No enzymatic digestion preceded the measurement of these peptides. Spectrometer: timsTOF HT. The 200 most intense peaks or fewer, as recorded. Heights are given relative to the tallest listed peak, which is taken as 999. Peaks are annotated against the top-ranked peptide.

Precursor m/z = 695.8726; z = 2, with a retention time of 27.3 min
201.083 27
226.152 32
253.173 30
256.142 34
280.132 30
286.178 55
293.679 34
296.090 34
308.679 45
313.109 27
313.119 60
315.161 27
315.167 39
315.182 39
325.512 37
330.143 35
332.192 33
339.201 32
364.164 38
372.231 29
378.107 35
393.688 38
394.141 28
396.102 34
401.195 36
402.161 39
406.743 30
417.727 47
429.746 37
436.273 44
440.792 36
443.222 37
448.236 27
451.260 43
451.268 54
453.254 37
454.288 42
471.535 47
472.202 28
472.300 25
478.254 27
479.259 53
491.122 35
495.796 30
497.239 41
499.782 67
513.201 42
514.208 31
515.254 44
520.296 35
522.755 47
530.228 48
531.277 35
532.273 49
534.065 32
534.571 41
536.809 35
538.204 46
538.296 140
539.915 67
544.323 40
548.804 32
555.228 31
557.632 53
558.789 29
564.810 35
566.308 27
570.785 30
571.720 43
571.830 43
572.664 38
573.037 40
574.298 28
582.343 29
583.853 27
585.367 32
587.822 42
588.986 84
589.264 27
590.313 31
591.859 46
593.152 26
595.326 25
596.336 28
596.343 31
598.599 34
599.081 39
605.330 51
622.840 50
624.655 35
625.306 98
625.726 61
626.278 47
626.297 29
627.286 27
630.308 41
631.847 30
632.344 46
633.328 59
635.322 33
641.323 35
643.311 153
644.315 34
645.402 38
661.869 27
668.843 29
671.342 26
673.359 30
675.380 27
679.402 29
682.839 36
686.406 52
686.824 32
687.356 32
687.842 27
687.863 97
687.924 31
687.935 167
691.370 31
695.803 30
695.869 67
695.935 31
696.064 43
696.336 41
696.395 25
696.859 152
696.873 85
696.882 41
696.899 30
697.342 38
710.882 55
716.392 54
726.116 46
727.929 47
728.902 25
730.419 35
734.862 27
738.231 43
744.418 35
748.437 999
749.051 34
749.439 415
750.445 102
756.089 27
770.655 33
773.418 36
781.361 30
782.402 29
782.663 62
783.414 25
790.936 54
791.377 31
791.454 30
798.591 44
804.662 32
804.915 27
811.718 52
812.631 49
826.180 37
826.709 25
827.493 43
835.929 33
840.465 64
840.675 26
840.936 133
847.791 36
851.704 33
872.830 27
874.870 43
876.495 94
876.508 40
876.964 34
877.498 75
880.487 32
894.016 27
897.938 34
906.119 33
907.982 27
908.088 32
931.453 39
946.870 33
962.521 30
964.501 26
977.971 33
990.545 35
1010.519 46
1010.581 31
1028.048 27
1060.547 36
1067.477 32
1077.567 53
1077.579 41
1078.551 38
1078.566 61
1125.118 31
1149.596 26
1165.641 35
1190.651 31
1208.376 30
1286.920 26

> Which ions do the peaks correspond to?
y3 451.268, y4 538.296, y6 748.437, y7 876.495, y8 990.545, y9 1077.567, y10 1190.651, b4 401.195, b5 515.254, b6 643.311, b11(2+) 605.330, y4-H2O 520.296, y6-H2O 730.419, y7-H2O(2+) 429.746, y9-NH3 1060.547, b5-H2O 497.239, b6-H2O 625.306, b6-NH3 626.278, b10-H2O 1078.566, b11-H2O(2+) 596.336, a3 286.178, precursor-NH3(2+) 687.356, precursor(2+) 695.869, ISN internal 315.167, SNQ internal 330.143, QPL internal 339.201, ISNQ internal 443.222, b6-NH3 isotope 627.286, b6 isotope 644.315, y6 isotope 749.439, y6 2nd isotope 750.445, y7 isotope 877.498

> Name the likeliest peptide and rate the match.
AEISNQPLSRLY
Match confidence: near certain, 99%

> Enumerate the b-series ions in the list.
b4, b5, b6 and b11.

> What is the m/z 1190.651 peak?
m/z 1190.651 represents y10, namely the last 10 residues (ISNQPLSRLY), charge 1+.

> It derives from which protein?
CUB and zona pellucida-like domain-containing protein 1 (Cuzd1, P70412), residues 559 to 570.

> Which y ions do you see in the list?
y3, y4, y6, y7, y8, y9 and y10.